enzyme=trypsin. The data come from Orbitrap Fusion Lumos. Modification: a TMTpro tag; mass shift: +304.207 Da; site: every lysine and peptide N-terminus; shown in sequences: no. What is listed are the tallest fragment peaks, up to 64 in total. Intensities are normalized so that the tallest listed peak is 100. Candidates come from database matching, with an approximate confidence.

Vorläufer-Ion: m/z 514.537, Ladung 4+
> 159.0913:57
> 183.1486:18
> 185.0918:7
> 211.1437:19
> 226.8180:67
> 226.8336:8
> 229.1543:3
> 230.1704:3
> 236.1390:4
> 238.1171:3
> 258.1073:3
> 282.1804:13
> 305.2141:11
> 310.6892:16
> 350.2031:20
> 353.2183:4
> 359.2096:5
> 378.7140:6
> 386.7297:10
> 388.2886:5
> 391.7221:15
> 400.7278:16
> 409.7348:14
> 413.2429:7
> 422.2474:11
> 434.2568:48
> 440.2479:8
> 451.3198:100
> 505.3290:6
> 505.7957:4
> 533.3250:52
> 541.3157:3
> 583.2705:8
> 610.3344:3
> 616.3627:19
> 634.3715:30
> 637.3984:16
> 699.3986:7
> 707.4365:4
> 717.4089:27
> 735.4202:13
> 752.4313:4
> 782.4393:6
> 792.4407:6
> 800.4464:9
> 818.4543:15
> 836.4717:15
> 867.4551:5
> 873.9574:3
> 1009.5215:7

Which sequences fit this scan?
EVTTTPLAADDWK, 99%

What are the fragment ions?
| m/z | ion |
|---|---|
| 159.0913 | immonium W |
| 183.1486 | internal PL-CO |
| 211.1437 | internal PL |
| 258.1073 | internal AAD |
| 282.1804 | internal PLA |
| 305.2141 | tag ion |
| 310.6892 | y2-NH3^2 |
| 353.2183 | internal PLAA |
| 434.2568 | b1 |
| 451.3198 | y1 |
| 505.3290 | a2 |
| 533.3250 | b2 |
| 583.2705 | internal PLAADD |
| 610.3344 | y8^2 |
| 616.3627 | b3-H2O |
| 634.3715 | b3 |
| 637.3984 | y2 |
| 717.4089 | b4-H2O |
| 735.4202 | b4 |
| 752.4313 | y3 |
| 818.4543 | b5-H2O |
| 836.4717 | b5 |
| 867.4551 | y4 |
| 1009.5215 | y6 |

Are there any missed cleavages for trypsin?
Zero missed sites.

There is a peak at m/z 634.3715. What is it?
Identity of m/z 634.3715: b3 - the first 3 residues (EVT), charge 1+.